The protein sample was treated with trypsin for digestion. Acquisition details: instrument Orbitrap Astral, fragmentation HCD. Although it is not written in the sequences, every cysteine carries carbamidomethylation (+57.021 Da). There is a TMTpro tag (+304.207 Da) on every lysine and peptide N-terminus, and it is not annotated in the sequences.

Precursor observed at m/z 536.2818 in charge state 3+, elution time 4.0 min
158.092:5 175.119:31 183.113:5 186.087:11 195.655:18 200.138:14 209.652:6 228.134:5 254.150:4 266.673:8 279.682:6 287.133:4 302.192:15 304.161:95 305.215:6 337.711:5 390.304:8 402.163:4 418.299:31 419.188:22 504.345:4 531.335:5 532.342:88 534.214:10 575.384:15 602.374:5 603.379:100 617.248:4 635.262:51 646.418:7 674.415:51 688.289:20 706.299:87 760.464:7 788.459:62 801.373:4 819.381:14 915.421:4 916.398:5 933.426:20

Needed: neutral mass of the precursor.
By the relation M = (m/z − 1.00728) × 3, M is 1605.824 Da.

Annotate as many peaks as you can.
175.119 is y_1 +R | 304.161 is y_2 +E | 419.188 is y_3 +D | 534.214 is y_4 +D | 635.262 is y_5 +T | 706.299 is y_6 +A | 819.381 is y_7 +I | 933.426 is y_8 +N | 418.299 is b_1 +I | 532.342 is b_2 +N | 603.379 is b_3 +A | 674.415 is b_4 +A | 788.459 is b_5 +N | 158.092 is y_1-NH3 | 287.133 is y_2-NH3 | 402.163 is y_3-NH3 | 617.248 is y_5-H2O | 688.289 is y_6-H2O | 801.373 is y_7-H2O | 915.421 is y_8-H2O | 916.398 is y_8-NH3 | 390.304 is a_1 | 504.345 is a_2 | 575.384 is a_3 | 646.418 is a_4 | 760.464 is a_5 | 186.087 is int(NA) | 200.138 is int(NI-CO) | 228.134 is int(NI) | 305.215 is cleaved tag

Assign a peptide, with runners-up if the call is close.
INAANIATDDER
Assignment confidence: 99%

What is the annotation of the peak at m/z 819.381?
That's y_7 at m/z 819.381, in other words the last 7 residues (IATDDER), charge 1+.

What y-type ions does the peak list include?
y1, y2, y3, y4, y5, y6, y7 and y8.